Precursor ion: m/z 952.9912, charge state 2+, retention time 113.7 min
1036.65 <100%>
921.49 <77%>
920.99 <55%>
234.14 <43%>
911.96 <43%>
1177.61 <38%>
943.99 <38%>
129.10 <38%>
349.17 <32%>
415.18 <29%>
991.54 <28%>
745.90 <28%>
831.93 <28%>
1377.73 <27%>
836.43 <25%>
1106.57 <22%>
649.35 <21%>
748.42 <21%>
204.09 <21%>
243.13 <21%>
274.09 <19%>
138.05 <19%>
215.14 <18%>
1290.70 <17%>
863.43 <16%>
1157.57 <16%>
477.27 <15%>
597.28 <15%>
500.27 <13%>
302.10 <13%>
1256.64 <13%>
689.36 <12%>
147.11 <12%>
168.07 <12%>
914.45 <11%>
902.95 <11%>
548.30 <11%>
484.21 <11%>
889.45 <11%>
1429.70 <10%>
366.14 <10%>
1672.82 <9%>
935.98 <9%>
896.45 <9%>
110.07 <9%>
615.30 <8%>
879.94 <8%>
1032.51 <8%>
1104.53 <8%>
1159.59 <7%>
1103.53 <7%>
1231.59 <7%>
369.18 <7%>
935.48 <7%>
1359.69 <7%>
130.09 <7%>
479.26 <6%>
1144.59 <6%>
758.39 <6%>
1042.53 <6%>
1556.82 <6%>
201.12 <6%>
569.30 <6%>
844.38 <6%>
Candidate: LEGDLSLADKDVTAKDSK [0.99]
Organism: Homo sapiens
Peak assignments: 147.11 is y1, 234.14 is y2, 349.17 is y3, 477.27 is y4, 548.30 is y5, 649.35 is y6, 748.42 is y7, 991.54 is y9, 1106.57 is y10, 1177.61 is y11, 1290.70 is y12, 1377.73 is y13, 689.36 is y13++, 745.90 is y14++, 831.93 is y16++, 896.45 is y17++, 243.13 is b2, 415.18 is b4, 615.30 is b6, 914.45 is b9, 1042.53 is b10, 1157.57 is b11, 1256.64 is b12, 1556.82 is b15, 836.43 is b16++, 879.94 is b17++, 129.10 is y1-H2O, 130.09 is y1-NH3, 1159.59 is y11-H2O, 597.28 is b6-H2O, 215.14 is a2, 943.99 is prec-H2O++, 201.12 is int(LS), 302.10 is int(EGD)

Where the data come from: Sample species: Homo sapiens. Sample details: material: cell line; strain: PEO1. MS/MS fragmentation: HCD.